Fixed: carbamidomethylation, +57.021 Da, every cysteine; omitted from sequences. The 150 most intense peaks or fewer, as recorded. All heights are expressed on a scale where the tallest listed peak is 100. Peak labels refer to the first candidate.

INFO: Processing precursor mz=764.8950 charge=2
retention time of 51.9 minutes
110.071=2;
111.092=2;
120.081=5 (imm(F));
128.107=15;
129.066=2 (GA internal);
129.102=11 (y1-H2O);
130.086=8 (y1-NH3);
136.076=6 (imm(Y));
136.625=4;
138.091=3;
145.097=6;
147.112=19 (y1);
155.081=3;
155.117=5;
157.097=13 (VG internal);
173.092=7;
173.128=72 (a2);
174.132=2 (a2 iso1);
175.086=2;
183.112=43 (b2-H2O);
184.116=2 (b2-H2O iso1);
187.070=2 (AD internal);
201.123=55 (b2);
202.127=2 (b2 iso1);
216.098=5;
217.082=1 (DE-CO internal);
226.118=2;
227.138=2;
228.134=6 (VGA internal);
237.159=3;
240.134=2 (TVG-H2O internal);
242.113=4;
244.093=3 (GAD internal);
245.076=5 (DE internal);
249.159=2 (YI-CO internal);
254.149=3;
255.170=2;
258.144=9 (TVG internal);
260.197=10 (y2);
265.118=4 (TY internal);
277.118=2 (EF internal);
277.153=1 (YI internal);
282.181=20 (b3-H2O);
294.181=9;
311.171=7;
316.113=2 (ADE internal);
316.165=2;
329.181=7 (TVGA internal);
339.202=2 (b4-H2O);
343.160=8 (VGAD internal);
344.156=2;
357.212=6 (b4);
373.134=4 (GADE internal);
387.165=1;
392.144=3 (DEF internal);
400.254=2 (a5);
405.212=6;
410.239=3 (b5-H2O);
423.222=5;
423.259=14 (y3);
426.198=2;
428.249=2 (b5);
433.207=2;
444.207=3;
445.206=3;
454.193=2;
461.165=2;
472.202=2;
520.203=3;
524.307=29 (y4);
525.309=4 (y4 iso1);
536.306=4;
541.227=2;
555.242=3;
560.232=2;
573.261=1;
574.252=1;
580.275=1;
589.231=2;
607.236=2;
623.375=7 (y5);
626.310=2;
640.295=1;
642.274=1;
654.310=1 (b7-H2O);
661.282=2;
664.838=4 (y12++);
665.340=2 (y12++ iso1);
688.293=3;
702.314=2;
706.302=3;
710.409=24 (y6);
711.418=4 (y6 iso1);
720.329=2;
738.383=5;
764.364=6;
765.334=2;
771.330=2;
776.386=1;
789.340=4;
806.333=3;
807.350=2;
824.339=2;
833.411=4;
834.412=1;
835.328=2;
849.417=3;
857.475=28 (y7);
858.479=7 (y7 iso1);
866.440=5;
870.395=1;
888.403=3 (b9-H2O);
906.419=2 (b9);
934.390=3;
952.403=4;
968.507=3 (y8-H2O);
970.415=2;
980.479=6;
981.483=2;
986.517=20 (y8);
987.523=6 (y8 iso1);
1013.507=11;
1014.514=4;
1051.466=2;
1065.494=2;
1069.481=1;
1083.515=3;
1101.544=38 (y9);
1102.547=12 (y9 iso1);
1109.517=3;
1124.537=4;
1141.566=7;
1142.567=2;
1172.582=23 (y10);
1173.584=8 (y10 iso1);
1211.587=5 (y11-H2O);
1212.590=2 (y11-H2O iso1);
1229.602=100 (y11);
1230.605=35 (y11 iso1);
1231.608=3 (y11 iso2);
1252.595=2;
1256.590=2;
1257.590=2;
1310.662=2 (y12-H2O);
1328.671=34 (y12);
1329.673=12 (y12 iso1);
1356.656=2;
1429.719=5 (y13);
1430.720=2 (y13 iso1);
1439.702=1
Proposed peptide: VTVGADEFSVTYIK
Match confidence: 0.50
Other candidates: VTVGADEFSVTYLK (prob. 0.50)
The sequence fits with Ile and with Leu.
Probably co-isolated: ATVFEFGSVAATGDR [z=2] - 173.092 (b2); 776.386 (y8); 833.411 (y9); 980.479 (y10); 1109.517 (y11); 1256.590 (y12)

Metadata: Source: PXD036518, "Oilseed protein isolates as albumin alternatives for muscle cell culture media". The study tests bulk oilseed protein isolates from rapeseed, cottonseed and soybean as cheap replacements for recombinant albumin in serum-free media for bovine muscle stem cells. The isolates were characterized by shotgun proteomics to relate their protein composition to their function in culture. Sample conditions: organism: Brassica napus; material: rapeseed protein isolate; extract: alkaline extraction, acid precipitation, soluble at pH 7.2, ultrafiltration 3 kDa. Proteolysis was carried out with trypsin. Spectra were acquired by HCD fragmentation; the instrument was Orbitrap Exploris 480.